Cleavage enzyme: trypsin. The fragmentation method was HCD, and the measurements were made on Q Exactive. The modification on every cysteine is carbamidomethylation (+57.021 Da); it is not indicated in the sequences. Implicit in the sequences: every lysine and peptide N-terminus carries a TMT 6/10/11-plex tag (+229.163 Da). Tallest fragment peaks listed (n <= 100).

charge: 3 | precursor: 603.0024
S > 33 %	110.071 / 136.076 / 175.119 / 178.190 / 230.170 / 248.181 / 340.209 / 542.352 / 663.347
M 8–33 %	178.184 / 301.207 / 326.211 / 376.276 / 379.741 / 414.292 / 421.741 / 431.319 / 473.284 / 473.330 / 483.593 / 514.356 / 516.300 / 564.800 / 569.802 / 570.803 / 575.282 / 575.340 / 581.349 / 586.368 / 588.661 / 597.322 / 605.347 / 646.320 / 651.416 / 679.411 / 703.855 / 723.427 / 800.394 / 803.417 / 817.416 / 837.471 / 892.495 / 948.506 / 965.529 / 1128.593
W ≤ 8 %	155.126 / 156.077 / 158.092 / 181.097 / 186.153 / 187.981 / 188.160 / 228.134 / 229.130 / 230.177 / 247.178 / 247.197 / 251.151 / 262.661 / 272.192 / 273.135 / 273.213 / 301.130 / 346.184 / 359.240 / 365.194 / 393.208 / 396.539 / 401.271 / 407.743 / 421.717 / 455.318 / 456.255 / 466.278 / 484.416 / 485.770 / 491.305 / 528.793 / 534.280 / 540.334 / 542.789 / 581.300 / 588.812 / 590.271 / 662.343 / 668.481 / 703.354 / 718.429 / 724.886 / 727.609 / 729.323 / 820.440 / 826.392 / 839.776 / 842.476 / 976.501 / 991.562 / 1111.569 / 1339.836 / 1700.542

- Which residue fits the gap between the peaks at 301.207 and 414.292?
  With a residue mass of 113.084, leucine or isoleucine (L/I) matches the gap of 113.085.

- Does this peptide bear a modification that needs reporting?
  None to report.

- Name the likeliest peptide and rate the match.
  #1 ALQHYQNHLNIAR, probability 99%

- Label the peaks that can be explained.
  imm(H) = 110.071; imm(Y) = 136.076; y1-NH3+ = 158.092; y1+ = 175.119; int(LN) = 228.134; y2-NH3+ = 229.130; intact tag = 230.170; int(HL) = 251.151; int(HY-CO) = 273.135; a1+ = 273.213; int(HY) = 301.130; b1+ = 301.207; b4++ = 340.209; y3+ = 359.240; int(NHL) = 365.194; b2+ = 414.292; b5++ = 421.741; y4-NH3+ = 456.255; y4+ = 473.284; b6++ = 485.770; a3+ = 514.356; b7-NH3++ = 534.280; b3+ = 542.352; b7++ = 542.789; y9++ = 564.800; y5+ = 586.368; parent-NH3+++ = 597.322; a4+ = 651.416; b4+ = 679.411; y6+ = 723.427; b10++ = 724.886; y7-NH3+ = 820.440; y7+ = 837.471; b5+ = 842.476; y8-NH3+ = 948.506; y8+ = 965.529; y9-NH3+ = 1111.569; y9+ = 1128.593

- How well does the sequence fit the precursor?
  With a calculated m/z of 603.0023, the error comes to +0.1 ppm.

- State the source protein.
  Tetratricopeptide repeat protein 28 (TTC28, Q96AY4), residues 573 to 585.

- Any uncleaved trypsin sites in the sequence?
  No site was missed.

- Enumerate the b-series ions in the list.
  b1, b2, b3, b4, b5, b6, b7 and b10.